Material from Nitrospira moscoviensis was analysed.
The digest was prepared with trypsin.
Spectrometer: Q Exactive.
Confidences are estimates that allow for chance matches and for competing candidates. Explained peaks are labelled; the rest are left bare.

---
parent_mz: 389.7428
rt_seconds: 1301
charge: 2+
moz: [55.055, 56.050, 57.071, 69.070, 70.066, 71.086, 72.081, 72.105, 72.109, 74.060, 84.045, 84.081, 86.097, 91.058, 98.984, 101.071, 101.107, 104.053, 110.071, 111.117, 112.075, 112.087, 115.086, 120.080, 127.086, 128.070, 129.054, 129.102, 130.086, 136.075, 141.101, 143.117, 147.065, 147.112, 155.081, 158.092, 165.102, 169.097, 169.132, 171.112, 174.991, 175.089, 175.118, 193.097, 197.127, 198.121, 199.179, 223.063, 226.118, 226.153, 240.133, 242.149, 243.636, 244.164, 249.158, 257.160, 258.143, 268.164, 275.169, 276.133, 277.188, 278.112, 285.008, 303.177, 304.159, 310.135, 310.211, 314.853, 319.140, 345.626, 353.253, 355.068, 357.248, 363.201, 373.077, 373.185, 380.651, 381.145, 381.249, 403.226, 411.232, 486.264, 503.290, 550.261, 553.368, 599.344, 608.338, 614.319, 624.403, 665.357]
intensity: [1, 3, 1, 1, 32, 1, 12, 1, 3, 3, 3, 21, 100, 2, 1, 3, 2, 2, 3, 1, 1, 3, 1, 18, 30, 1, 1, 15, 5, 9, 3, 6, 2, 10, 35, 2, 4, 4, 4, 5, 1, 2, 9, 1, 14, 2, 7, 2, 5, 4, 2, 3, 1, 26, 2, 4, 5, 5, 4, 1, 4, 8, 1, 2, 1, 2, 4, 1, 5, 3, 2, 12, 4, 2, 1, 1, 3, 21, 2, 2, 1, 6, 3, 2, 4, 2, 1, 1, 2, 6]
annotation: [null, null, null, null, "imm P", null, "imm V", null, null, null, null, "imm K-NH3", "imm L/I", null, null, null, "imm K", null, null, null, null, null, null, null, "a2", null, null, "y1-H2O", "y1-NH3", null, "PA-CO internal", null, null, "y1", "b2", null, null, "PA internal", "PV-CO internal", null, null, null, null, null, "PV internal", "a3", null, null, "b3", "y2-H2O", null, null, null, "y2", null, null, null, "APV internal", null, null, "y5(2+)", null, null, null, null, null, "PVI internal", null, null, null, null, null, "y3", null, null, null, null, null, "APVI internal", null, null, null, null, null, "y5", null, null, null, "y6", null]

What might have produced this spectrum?
GPAPVIPK
P(correct): 95%

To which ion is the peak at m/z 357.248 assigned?
Peak at m/z 357.248, assigned y3: the last 3 residues (IPK), charge 1+.

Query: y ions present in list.
y1, y2, y3, y5 and y6.